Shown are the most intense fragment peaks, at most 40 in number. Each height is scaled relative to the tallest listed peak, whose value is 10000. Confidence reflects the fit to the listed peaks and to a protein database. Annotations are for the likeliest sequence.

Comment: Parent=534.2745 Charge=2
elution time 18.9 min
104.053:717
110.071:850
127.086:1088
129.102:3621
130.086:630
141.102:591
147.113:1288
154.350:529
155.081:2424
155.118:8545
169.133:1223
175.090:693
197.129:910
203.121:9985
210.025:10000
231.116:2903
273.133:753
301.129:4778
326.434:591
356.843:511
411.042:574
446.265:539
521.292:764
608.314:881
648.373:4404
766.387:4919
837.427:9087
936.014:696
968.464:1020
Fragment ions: 104.05 [imm M], 129.10 [y1-H2O], 130.09 [y1-NH3], 147.11 [y1], 203.12 [a2], 231.12 [b2], 521.29 [y5], 608.31 [y6], 766.39 [y8], 837.43 [y9], 968.46 [y10]
Rank 1: VMASASSSSLK - confident
PTMs: none
Formula: C43H78N12O17S
Calculated mass: 1066.5329 Da
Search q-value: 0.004
Residues the ladder does not order: S4-A5, S7-L10

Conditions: Proteolytic enzyme: trypsin. Instrument | Q Exactive.